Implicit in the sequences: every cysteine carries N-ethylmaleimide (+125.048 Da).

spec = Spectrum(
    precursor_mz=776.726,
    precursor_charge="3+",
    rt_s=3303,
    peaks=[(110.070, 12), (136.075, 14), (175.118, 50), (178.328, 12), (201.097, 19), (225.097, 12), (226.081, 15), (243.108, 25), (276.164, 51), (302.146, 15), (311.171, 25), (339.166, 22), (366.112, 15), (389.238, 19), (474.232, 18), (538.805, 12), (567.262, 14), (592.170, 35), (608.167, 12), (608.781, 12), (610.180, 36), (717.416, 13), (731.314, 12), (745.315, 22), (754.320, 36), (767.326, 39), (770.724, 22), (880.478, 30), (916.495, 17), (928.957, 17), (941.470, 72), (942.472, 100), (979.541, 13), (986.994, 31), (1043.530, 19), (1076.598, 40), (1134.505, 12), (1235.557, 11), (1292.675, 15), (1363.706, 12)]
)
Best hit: QNIVQMNHADTPVYQTVIEK
P(correct): 90%
PTMs: none
Elemental formula: C101H162N28O33S
Calculated monoisotopic mass: 2327.1580 Da
Explained intensity: 41%
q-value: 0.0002
Residues the ladder does not order: Q1-N2, V4-H8, D10-T11, Q15-V17, I18-K20
Peaks accounted for: 1076.598 -> y9 | 986.994 -> y17(2+) | 880.478 -> y7 | 243.108 -> b2 | 770.724 -> parent-H2O(3+) | 339.166 -> b3-NH3 | 389.238 -> y3 | 1043.530 -> y18(2+) | 474.232 -> b8-H2O(2+) | 928.957 -> y16-NH3(2+) | 1292.675 -> y11 | 226.081 -> b2-NH3 | 136.075 -> Imm-Y | 567.262 -> b10-H2O(2+) | 979.541 -> y8 | 717.416 -> y6 | 1134.505 -> b10-NH3 | 538.805 -> y9(2+) | 110.070 -> Imm-H | 1363.706 -> y12 | 225.097 -> b2-H2O | 1235.557 -> b11-NH3

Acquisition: The study covers Yarrowia lipolytica and Rhodotorula toruloides. The sample: strain: IFO0880; material: cells; method: label-free data-dependent acquisition, Orbitrap Fusion Lumos. Proteolysis: trypsin. The method of fragmentation was HCD.